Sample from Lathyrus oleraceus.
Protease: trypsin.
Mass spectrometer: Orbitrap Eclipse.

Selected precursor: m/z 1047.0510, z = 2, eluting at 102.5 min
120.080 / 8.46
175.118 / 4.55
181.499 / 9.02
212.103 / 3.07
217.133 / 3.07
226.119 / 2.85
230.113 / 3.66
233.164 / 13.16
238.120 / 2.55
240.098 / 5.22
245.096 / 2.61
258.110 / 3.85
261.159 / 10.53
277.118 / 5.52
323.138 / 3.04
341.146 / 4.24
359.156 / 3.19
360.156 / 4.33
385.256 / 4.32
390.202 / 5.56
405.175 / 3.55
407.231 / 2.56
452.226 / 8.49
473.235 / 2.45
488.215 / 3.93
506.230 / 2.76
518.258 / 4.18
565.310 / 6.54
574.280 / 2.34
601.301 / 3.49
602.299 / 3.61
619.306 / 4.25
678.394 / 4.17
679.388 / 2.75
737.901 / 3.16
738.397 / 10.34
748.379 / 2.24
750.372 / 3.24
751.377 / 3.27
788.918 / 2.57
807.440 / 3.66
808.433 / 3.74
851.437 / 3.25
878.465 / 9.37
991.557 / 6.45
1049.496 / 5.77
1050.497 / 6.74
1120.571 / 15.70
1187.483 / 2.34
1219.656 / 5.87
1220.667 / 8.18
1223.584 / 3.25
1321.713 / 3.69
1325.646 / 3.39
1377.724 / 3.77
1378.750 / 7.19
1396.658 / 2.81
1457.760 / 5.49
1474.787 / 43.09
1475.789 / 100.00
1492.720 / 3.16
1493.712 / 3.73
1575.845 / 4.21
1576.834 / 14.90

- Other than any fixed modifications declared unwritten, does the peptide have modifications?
  No, none.

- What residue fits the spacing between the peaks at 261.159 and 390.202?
  The interval measures 129.043 and matches glutamate (E), residue mass 129.043.

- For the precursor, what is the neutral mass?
  2092.087 Da = 2 × (m/z − 1.00728).

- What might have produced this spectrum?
  LFEQTPGTVEIAEIIYNR
Match confidence: 0.99
Competing matches: nothing close

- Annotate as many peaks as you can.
  175.118 y1, 452.226 y3, 565.310 y4, 678.394 y5, 807.440 y6, 878.465 y7, 991.557 y8, 1219.656 y10, 1377.724 y12, 1474.787 y13, 737.901 y13²⁺, 1575.845 y14, 261.159 b2, 390.202 b3, 518.258 b4, 619.306 b5, 1457.760 y13-NH3, 601.301 b5-H2O, 233.164 a2, 341.146 internal EQT-H2O, 359.156 internal EQT, 405.175 internal FEQ, 120.080 imm(F), 1220.667 y10 isotope